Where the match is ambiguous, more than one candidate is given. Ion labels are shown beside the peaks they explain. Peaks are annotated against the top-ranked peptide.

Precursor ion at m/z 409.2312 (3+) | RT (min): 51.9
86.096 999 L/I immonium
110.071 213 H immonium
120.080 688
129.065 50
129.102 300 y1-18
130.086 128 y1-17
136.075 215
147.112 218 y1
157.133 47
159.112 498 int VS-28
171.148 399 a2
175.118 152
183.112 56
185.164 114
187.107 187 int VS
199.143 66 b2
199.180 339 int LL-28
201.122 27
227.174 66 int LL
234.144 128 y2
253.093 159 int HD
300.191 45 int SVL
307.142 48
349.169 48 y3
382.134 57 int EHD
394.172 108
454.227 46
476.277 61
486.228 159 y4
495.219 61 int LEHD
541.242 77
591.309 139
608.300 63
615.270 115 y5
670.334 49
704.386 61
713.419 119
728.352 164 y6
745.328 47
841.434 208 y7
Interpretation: VVSVLLEHDSK
Chance of being right: 99%
Also possible: -
Elemental formula: C54H92N14O18
Calculated mass: 1224.6714 Da
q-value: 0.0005
Order not fixed by the main ion series: S3-V4

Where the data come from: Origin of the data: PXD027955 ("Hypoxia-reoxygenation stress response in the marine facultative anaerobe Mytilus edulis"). The sample originates from Mytilus edulis. Sample details: material: digestive gland mitochondria; extract: phosphoprotein enrichment; treatment: normoxic control. The sample was digested using trypsin. The instrument used was Q Exactive.